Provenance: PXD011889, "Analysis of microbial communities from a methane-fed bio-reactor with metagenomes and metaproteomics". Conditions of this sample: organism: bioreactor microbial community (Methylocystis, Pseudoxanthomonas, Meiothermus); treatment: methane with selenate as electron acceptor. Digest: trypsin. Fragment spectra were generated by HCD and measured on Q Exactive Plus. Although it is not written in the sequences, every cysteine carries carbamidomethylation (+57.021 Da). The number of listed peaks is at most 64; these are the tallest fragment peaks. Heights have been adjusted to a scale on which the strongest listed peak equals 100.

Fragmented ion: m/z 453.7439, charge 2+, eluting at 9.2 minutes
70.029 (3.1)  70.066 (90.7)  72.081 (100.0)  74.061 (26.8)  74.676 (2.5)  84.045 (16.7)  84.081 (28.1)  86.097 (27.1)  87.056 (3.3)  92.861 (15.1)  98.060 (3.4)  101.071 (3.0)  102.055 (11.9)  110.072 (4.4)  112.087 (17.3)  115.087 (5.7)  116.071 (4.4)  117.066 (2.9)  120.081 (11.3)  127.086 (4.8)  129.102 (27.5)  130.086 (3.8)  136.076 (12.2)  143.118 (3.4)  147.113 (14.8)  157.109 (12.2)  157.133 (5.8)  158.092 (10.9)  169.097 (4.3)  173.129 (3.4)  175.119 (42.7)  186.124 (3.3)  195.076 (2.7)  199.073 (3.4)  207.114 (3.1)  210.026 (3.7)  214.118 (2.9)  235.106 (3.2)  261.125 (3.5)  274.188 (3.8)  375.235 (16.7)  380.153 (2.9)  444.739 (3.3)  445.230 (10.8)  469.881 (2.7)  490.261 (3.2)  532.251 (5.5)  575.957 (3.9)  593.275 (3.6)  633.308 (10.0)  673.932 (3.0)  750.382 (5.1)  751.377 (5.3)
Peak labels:
ion	m/z
immonium P	70.07
immonium V	72.08
immonium T	74.06
immonium R-NH3	112.09
immonium Y	136.08
y1-H2O	157.11
y1-NH3	158.09
y1	175.12
internal PY	261.13
y2	274.19
y3	375.24
precursor-H2O^2	444.74
precursor-NH3^2	445.23
y4	490.26
b4	532.25
b5	633.31
y6	750.38
Proposed peptide: RPYDTVR
Est. probability: 98%
Calculated mass: 905.4719 Da
Mass error: +1.5 ppm
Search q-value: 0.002
Protein: TonB-dependent receptor (EHO51_18565, A0A3G8MAD8)
Location: 415-421